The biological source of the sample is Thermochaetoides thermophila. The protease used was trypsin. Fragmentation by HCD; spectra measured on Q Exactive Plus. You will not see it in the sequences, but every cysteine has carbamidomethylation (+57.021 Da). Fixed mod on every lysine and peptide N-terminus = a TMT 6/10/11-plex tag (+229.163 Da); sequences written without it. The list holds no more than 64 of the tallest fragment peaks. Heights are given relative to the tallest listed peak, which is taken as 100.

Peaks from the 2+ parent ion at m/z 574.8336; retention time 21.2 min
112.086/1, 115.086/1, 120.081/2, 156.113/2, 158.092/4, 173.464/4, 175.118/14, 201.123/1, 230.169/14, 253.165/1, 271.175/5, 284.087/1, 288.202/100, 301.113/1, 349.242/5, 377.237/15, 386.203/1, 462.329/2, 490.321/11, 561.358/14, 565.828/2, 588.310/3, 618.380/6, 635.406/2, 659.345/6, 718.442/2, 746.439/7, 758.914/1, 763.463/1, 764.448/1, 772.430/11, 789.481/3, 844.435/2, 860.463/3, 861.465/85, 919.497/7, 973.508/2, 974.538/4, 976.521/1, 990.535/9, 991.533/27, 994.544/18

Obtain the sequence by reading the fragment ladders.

The precursor m/z of 574.8336 at charge 2+ translates to a neutral mass of 1147.653 Da.

y series (read from the C-terminus; start 19.018, water plus a proton):
y1 175.118: +156.100 = R
y2 288.202: +113.084 = L/I
y ion 588.310: +300.108 = perhaps H + Y, or N + W (order unknown)
y ion 659.345: +71.035 = A
y ion 772.430: +113.085 = L/I
What remains between the final y ion and the whole peptide (MH+)? 376.23 = F with the terminal +229.16

Starting from a proton (1.007), the b series reads from the N-terminus:
b1 377.237: +376.230 = F with the terminal +229.16
b2 490.321: +113.084 = L/I
b3 561.358: +71.037 = A
b4 618.380: +57.022 = G
b5 746.439: +128.059 = Q
b6 861.465: +115.026 = D
MH+ minus water minus the last b ion: 269.18 = perhaps L/I + R (order unknown)

With a calculated mass of 1147.655 Da, FLAGQDLR is the matched peptide. Caveat: nothing in these steps tells L from I.

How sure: secure
Peak annotations: y1 175.118; y2 288.202; y5 588.310; y6 659.345; y7 772.430; b1 377.237; b2 490.321; b3 561.358; b4 618.380; b5 746.439; b6 861.465; y1-NH3 158.092; y2-NH3 271.175; y3-NH3 386.203; b6-NH3 844.435; a1 349.242; a2 462.329; a5 718.442; p-H2O++ 565.828; int. GQD 301.113; R-NH3 immonium 112.086; F immonium 120.081; cleaved tag 230.169